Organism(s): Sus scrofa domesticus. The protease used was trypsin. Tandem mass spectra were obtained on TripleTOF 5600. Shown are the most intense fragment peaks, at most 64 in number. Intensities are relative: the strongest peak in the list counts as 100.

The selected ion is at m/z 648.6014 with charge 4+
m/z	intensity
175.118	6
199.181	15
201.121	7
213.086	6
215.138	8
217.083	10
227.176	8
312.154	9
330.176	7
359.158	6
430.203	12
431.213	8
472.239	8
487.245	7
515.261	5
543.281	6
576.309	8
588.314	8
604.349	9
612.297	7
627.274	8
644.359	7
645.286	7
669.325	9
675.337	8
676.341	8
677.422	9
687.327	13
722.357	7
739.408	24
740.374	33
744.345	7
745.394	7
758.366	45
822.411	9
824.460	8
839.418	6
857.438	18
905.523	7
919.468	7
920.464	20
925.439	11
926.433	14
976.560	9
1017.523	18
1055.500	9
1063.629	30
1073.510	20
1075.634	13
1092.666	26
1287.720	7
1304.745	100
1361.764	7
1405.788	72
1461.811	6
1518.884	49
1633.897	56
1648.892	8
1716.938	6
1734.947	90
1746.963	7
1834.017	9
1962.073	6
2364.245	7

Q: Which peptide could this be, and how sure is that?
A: LTGAEASGAVTDITPDVAEVHLLRR (secure, 99%)

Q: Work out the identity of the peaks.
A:
1304.75	y_11
1734.95	y_15
1405.79	y_12
1633.90	y_14
1518.88	y_13
758.37	b_9
1092.67	y_9
1073.51	b_12
857.44	b_10
199.18	internal LL-CO
687.33	b_8
1075.63	y_9-NH3
217.08	internal TD
669.33	b_8-H2O
1834.02	y_16
677.42	y_5-NH3
312.15	internal PDV
604.35	y_10^2
1055.50	b_12-H2O
976.56	y_8-NH3
431.21	internal TDIT
227.18	internal LL
472.24	b_5
215.14	b_2
1287.72	y_11-NH3
201.12	internal VT
644.36	y_11-NH3^2
612.30	b_7-H2O
905.52	y_7-NH3
1962.07	y_18
543.28	b_6
175.12	y_1
839.42	b_10-H2O
359.16	internal TGAE
1716.94	y_15-H2O
213.09	internal PD